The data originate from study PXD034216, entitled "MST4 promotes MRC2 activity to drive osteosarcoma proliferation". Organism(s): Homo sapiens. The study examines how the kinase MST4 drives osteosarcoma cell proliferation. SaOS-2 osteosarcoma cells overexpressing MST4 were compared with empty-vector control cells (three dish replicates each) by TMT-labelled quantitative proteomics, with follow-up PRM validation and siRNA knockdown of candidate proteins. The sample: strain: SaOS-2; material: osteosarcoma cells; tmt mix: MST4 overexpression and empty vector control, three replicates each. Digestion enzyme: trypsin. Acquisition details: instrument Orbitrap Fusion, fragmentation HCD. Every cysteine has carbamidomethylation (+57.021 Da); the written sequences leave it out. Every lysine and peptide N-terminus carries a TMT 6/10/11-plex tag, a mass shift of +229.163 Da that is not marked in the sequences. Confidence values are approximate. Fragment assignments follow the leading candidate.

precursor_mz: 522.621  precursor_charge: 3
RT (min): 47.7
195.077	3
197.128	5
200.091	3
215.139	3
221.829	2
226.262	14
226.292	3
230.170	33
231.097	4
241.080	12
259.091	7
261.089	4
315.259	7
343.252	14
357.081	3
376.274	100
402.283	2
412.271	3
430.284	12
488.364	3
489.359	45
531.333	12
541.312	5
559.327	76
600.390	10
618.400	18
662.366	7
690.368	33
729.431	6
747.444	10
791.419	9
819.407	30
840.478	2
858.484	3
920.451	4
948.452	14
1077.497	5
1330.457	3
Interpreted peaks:
376.274	y1 +K
489.359	y2 +L
618.400	y3 +E
747.444	y4 +E
343.252	b1 +I
430.284	b2 +S
559.327	b3 +E
690.368	b4 +M
819.407	b5 +E
948.452	b6 +E
1077.497	b7 +E
600.390	y3-H2O
729.431	y4-H2O
858.484	y5-H2O
412.271	b2-H2O
541.312	b3-H2O
315.259	a1
531.333	a3
791.419	a5
920.451	a6
231.097	int(EE-CO)
241.080	int(EE-H2O)
259.091	int(EE)
261.089	int(EM)
230.170	tag ion
Sequences that fit:
1) ISEMEEELK	very strong
Elemental formula: C62[13C]8H118N12[15N]2O23S
Intensity explained: 90%
Cleavages seen: 8 of 8
Observed mass: 1564.841 Da
Residues the ladder does not order: none